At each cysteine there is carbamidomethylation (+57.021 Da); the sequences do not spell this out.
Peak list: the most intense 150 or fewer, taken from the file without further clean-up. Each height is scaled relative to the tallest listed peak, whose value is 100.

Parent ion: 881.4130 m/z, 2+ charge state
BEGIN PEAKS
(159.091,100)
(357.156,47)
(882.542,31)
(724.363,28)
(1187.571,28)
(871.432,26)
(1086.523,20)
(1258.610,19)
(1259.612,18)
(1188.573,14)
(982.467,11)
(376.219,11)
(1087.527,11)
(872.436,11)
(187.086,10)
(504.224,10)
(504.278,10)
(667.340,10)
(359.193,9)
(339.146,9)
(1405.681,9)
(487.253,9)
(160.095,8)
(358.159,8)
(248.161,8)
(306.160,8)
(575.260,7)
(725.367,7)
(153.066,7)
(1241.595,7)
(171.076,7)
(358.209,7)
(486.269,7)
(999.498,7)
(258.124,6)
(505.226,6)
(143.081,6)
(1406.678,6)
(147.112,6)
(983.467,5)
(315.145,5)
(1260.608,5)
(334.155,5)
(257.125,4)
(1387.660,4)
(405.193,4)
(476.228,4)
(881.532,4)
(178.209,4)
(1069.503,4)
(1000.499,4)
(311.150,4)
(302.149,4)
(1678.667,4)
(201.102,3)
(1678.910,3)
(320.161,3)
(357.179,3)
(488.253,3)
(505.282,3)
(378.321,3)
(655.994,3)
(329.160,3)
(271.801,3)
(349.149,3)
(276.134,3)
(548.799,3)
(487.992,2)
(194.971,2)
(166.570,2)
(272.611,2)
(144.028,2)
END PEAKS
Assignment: [Acetyl]-GAWFATSQFGYQQTK 85%
PTMs: acetylation on the N-terminus; Elemental formula: C82H112N20O24; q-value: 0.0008; Source protein: Uncharacterized protein (Fjoh_3442, A5FEB7); Order taken from the database: G1-A2
Fragment ions: a2 (143.081), y1 (147.112), b2-H2O (153.066), W immonium (159.091), W immonium M+1 (160.095), b2 (171.076), y2 (248.161), QQ internal (257.125), AW internal (258.124), QF internal (276.134), FAT-H2O internal (302.149), WF-CO internal (306.160), FAT internal (320.161), a3 (329.160), WF internal (334.155), b3-H2O (339.146), GYQ internal (349.149), b3 (357.156), b3 M+1 (358.159), y3-H2O (358.209), y3-NH3 (359.193), y3 (376.219), AWF internal (405.193), a4 (476.228), y4-H2O (486.269), y4-NH3 (487.253), y4-NH3 M+1 (488.253), b4 (504.224), y4 (504.278), b4 M+1 (505.226), y4 M+1 (505.282), b5 (575.260), y5 (667.340), y6 (724.363), y6 M+1 (725.367), y7 (871.432), y7 M+1 (872.436), y8-NH3 (982.467), y8-NH3 M+1 (983.467), y8 (999.498), y8 M+1 (1000.499), y9-NH3 (1069.503), y9 (1086.523), y9 M+1 (1087.527), y10 (1187.571), y10 M+1 (1188.573), y11 (1258.610), y11 M+1 (1259.612), y11 M+2 (1260.608), y12-H2O (1387.660), y12 (1405.681), y12 M+1 (1406.678)

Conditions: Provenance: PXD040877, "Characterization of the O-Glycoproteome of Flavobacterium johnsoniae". Species sampled: Flavobacterium johnsoniae UW101. Peptides were generated by digestion with trypsin. The mass spectrometer was Orbitrap Fusion Lumos.